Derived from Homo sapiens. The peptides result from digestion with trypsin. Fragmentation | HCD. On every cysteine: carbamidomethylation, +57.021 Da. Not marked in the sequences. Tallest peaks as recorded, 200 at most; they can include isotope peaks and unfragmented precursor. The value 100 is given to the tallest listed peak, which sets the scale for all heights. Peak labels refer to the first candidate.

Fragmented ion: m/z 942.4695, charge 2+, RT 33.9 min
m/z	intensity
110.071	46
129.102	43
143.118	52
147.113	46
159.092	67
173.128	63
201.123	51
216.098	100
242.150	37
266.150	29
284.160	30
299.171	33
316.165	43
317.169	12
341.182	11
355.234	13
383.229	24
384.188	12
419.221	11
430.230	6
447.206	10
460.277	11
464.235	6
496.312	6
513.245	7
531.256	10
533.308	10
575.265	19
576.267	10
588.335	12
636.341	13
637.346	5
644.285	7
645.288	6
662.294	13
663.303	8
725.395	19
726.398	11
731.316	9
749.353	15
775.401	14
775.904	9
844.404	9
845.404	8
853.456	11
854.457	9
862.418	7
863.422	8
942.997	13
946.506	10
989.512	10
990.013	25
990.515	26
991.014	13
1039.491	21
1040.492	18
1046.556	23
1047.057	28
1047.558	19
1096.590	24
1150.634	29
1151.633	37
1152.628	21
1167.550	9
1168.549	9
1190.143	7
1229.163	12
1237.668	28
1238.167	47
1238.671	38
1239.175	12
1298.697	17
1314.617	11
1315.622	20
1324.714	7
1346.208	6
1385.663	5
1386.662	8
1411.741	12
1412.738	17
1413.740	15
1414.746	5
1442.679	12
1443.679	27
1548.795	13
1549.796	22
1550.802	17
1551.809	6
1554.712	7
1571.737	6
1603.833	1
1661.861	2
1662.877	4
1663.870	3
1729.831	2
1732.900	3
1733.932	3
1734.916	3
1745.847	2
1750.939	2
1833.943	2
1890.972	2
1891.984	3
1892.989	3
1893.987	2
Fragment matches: {"129.102": "y1-H2O+", "147.113": "y1+", "173.128": "a2+", "201.123": "b2+", "636.341": "y6+", "637.346": "y6+ isotope", "1039.491": "y10+", "1040.492": "y10+ isotope", "1167.550": "y11+", "1168.549": "y11+ isotope", "1314.617": "y12+", "1385.663": "y13+", "1386.662": "y13+ isotope", "1442.679": "y14+"}
Top hit: SLIQGAFQGCSVSGMTLK
Reliability: probable
Other candidates: nothing close
Modifications: only the fixed ones | Chemical formula: C80H134N22O26S2 | Precursor mass error: -1.9 ppm | Share of listed intensity explained: 18% | From protein: Zinc finger MYM-type protein 4 (ZMYM4, Q5VZL5) | Taxon: Homo sapiens | Order taken from the database: S1-L2, I3-Q4, G9-V12, S13-L17